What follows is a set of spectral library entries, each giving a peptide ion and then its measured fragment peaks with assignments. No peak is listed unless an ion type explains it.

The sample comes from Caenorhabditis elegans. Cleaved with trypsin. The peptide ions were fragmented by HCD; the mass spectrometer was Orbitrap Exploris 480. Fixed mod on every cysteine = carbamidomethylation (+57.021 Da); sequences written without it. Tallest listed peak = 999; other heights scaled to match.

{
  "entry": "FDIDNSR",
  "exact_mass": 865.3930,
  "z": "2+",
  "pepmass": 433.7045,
  "mz_values": [120.08, 175.12, 235.11, 245.13, 263.10, 376.19, 424.69, 491.22, 604.30, 719.33],
  "intensity_values": [999, 105, 104, 54, 60, 90, 130, 221, 282, 245],
  "annotation": ["imm F", "y_1", "a_2", "y_2-NH3", "b_2", "b_3", "precursor-H2O(2+)", "b_4", "y_5", "y_6"]
}
Estimated confidence: confident, 98%

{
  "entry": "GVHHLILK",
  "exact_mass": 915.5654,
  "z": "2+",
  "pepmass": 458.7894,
  "mz_values": [129.10, 130.09, 147.11, 242.18, 251.15, 260.20, 275.12, 276.14, 294.16, 373.28, 380.74, 403.22, 431.21, 477.32, 486.36, 516.30, 544.30, 623.42, 657.38, 760.48, 770.47],
  "intensity_values": [999, 421, 673, 59, 91, 277, 80, 107, 163, 71, 635, 70, 105, 54, 94, 91, 348, 196, 327, 124, 132],
  "annotation": ["a_2", "y_1-NH3", "y_1", "y_2-H2O", "int(HL)", "y_2", "int(HH)", "b_3-H2O", "b_3", "y_3", "y_6(2+)", "a_4", "b_4", "int(HLIL)", "y_4", "a_5", "b_5", "y_5", "b_6", "y_6", "b_7"]
}
Estimated confidence: confident, 99%

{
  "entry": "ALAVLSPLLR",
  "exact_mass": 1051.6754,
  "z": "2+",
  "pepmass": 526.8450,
  "mz_values": [143.12, 157.13, 171.11, 175.12, 185.13, 256.16, 288.20, 327.24, 355.23, 498.34, 585.37, 698.45, 797.52, 868.56],
  "intensity_values": [241, 757, 131, 163, 634, 771, 224, 146, 164, 284, 626, 999, 364, 713],
  "annotation": ["int(AV-CO)", "a_2", "int(AV)", "y_1", "b_2", "b_3", "y_2", "a_4", "b_4", "y_4", "y_5", "y_6", "y_7", "y_8"]
}
Estimated confidence: confident, 99%

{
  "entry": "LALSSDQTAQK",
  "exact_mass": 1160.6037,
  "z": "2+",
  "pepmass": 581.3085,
  "mz_values": [129.10, 130.09, 147.11, 157.13, 173.13, 185.13, 201.12, 257.16, 258.14, 272.16, 275.17, 290.10, 298.21, 346.21, 385.24, 423.70, 432.71, 447.25, 480.24, 489.25, 557.31, 558.29, 575.31, 673.31, 690.34, 759.37, 777.37, 846.39, 847.38, 864.40, 959.48, 977.48, 1048.53],
  "intensity_values": [45, 35, 79, 608, 94, 784, 150, 29, 42, 25, 62, 13, 88, 80, 36, 16, 56, 82, 41, 42, 15, 31, 84, 16, 126, 20, 448, 55, 44, 999, 40, 519, 210],
  "annotation": ["y_1-H2O", "y_1-NH3", "y_1", "a_2", "int(LS-CO)", "b_2", "int(LS)", "y_2-H2O", "y_2-NH3", "int(ALS)", "y_2", "int(SSD)", "b_3", "y_3", "b_4", "y_8-H2O(2+)", "y_8(2+)", "y_4", "y_9-H2O(2+)", "y_9(2+)", "y_5-H2O", "y_5-NH3", "y_5", "y_6-NH3", "y_6", "y_7-H2O", "y_7", "y_8-H2O", "y_8-NH3", "y_8", "y_9-H2O", "y_9", "y_10"]
}
Estimated confidence: confident, 99%